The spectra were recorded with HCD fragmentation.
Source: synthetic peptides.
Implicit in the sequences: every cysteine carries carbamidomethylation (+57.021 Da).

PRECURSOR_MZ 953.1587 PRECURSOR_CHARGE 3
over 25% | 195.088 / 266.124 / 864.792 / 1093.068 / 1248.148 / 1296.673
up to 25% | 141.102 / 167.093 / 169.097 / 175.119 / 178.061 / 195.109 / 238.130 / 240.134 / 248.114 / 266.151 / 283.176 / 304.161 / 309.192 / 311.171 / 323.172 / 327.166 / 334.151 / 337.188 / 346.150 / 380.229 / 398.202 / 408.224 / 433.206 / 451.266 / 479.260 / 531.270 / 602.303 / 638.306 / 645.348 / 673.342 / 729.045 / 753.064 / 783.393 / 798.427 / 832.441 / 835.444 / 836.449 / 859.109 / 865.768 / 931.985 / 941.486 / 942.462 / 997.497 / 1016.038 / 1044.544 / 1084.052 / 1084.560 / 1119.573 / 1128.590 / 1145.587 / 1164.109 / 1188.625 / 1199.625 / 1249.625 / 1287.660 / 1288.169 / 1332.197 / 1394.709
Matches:
* GHAPPAAAPGPAPLSSPVREPPQLEEER (prob. 99%)
Modifications: none
Chemical formula: C125H197N37O40
Calculated mass: 2856.4519 Da
Mass error: +0.8 ppm
Intensity explained: 85%
Backbone bonds with an ion: 15 of 27
Residues whose order the peaks leave open: G1-H2, P11-A12, P13-S15, S16-E20, P21-E25
Peak assignments: y1 at 175.12 | y2 at 304.16 | y3 at 433.21 | y8 at 997.50 | y13++ at 783.39 | y16++ at 931.99 | y18++ at 1016.04 | y19++ at 1044.54 | y20++ at 1093.07 | y21++ at 1128.59 | y22++ at 1164.11 | y23++ at 1199.63 | y24++ at 1248.15 | y25++ at 1296.67 | y25+++ at 864.79 | y26++ at 1332.20 | b2 at 195.09 | b3 at 266.12 | b6 at 531.27 | b7 at 602.30 | b8 at 673.34 | y20-H2O++ at 1084.05 | y20-NH3++ at 1084.56 | y21-H2O++ at 1119.57 | y25-H2O++ at 1287.66 | y25-NH3++ at 1288.17 | b3-H2O at 248.11 | a2 at 167.09 | a3 at 238.13 | a8 at 645.35 | int AP-CO at 141.10 | int AP at 169.10 | int PAA at 240.13 | int APP at 266.15 | int PAAA at 311.17 | int PPQ at 323.17 | int APPA at 337.19 | int PPAAA at 408.22